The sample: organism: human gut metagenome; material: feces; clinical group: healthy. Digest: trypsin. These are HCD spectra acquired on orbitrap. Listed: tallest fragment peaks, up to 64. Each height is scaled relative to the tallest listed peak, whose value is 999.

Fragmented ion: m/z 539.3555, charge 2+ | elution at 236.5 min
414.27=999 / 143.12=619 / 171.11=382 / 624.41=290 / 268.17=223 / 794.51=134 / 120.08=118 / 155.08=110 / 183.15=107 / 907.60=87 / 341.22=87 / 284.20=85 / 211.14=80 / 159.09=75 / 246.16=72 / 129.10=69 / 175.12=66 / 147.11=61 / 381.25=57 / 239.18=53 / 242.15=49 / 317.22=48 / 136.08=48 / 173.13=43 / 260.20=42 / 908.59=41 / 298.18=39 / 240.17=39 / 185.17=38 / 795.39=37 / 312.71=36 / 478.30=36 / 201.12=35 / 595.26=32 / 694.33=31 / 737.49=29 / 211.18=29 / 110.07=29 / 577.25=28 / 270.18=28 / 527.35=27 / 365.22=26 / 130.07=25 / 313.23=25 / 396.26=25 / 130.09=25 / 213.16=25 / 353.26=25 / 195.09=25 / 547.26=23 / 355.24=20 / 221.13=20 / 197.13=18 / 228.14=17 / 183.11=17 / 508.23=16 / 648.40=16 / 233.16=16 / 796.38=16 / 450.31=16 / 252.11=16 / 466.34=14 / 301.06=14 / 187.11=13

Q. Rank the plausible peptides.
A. AVLGLPIPGIK, high

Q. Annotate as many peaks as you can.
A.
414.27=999 [y4] / 143.12=619 [a2] / 171.11=382 [b2] / 624.41=290 [y6] / 268.17=223 [internal GLP] / 794.51=134 [y8] / 120.08=118 [n/a] / 155.08=110 [internal PG] / 183.15=107 [internal LP-CO] / 907.60=87 [y9] / 341.22=87 [b4] / 284.20=85 [b3] / 211.14=80 [internal LP] / 159.09=75 [n/a] / 246.16=72 [n/a] / 129.10=69 [y1-H2O] / 175.12=66 [n/a] / 147.11=61 [y1] / 381.25=57 [internal LGLP] / 239.18=53 [n/a] / 242.15=49 [n/a] / 317.22=48 [y3] / 136.08=48 [n/a] / 173.13=43 [n/a] / 260.20=42 [y2] / 908.59=41 [n/a] / 298.18=39 [n/a] / 240.17=39 [n/a] / 185.17=38 [internal VL-CO] / 795.39=37 [n/a] / 312.71=36 [y6 2+] / 478.30=36 [internal PIPGI] / 201.12=35 [n/a] / 595.26=32 [n/a] / 694.33=31 [n/a] / 737.49=29 [y7] / 211.18=29 [n/a] / 110.07=29 [n/a] / 577.25=28 [n/a] / 270.18=28 [internal VLG] / 527.35=27 [y5] / 365.22=26 [internal PIPG] / 130.07=25 [n/a] / 313.23=25 [n/a] / 396.26=25 [y4-H2O] / 130.09=25 [y1-NH3] / 213.16=25 [internal VL] / 353.26=25 [n/a] / 195.09=25 [n/a] / 547.26=23 [n/a] / 355.24=20 [n/a] / 221.13=20 [n/a] / 197.13=18 [n/a] / 228.14=17 [n/a] / 183.11=17 [n/a] / 508.23=16 [n/a] / 648.40=16 [n/a] / 233.16=16 [n/a] / 796.38=16 [n/a] / 450.31=16 [n/a] / 252.11=16 [n/a] / 466.34=14 [n/a] / 301.06=14 [n/a] / 187.11=13 [n/a]

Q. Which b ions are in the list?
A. b2, b3 and b4.